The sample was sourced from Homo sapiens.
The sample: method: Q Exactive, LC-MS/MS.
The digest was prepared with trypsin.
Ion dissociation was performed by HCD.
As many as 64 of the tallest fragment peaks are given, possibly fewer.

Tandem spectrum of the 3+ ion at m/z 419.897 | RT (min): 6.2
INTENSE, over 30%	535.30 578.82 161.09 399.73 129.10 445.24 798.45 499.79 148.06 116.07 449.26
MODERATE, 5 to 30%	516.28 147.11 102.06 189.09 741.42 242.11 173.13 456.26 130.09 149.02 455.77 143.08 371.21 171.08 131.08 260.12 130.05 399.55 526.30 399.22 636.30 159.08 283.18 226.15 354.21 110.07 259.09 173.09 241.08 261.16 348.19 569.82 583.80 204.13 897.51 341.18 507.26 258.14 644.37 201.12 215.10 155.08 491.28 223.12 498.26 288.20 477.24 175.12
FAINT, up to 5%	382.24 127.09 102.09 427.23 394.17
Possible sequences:
* TSATVGPKAPSGGK | 99%
Molecular formula: C53H92N16O19
Backbone bonds with an ion: 13 of 13
Organism: Homo sapiens
Measured neutral mass: 1256.669 Da
Order taken from the database: none
Identified fragments: 535.30 -> y12++, 578.82 -> y13++, 161.09 -> a2, 399.73 -> y9++, 129.10 -> y1-H2O, 445.24 -> y5, 798.45 -> y9, 499.79 -> y11++, 449.26 -> y10++, 516.28 -> y6, 147.11 -> y1, 189.09 -> b2, 741.42 -> y8, 242.11 -> b3-H2O, 173.13 -> int TV-CO, 130.09 -> y1-NH3, 371.21 -> y8++, 171.08 -> b2-H2O, 131.08 -> y3++, 260.12 -> b3, 526.30 -> y12-H2O++, 159.08 -> int SA, 283.18 -> int GPK, 226.15 -> int PK, 354.21 -> int GPKA, 173.09 -> int AT, 261.16 -> y3, 348.19 -> y4, 569.82 -> y13-H2O++, 204.13 -> y2, 897.51 -> y10, 258.14 -> int TVG, 644.37 -> y7, 201.12 -> int TV, 155.08 -> int GP, 223.12 -> y5++, 498.26 -> y6-H2O, 382.24 -> int VGPK, 127.09 -> int GP-CO, 427.23 -> y5-H2O